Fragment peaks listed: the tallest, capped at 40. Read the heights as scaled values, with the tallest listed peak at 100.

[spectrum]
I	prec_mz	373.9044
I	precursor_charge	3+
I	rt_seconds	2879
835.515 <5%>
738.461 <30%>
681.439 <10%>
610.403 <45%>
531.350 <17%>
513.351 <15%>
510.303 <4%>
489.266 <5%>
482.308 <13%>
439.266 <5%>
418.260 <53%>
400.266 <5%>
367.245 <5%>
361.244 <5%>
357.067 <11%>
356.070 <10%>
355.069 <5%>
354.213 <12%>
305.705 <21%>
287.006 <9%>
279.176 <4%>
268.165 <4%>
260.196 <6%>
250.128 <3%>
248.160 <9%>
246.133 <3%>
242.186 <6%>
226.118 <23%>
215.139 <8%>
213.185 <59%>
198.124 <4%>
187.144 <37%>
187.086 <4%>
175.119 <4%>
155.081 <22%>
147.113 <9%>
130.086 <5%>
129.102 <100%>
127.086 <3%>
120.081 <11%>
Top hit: (carb)-LKPGAPLRPK - probable, 85%
Elemental formula: C51H90N16O12; Calculated mass: 1118.6924 Da; Mass error: -0.9 ppm; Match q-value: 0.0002; Source protein: Filamin-A (FLNA, P21333); Location: 269-278
Fragment assignments: y1 147.113 | y3 400.266 | y4 513.351 | y5 610.403 | y5++ 305.705 | y6 681.439 | y7 738.461 | y8 835.515 | y8++ 418.260 | y8+++ 279.176 | y9++ 482.308 | b4 439.266 | b5 510.303 | y1-NH3 130.086 | b2-NH3 268.165 | a1 129.102 | internal PG-CO 127.086 | internal PG 155.081 | internal PGA 226.118 | internal KPGA 354.213 | internal PLR 367.245

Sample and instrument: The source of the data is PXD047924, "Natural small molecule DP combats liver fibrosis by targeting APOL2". This one is from Homo sapiens. Conditions of this sample: strain: LX-2; material: hepatic stellate cells (live-cell labeling); comparison: 10 µM DP-PT probe versus no-probe control. Enzymatic digestion was performed using trypsin. Recorded with HCD fragmentation (instrument: Q Exactive).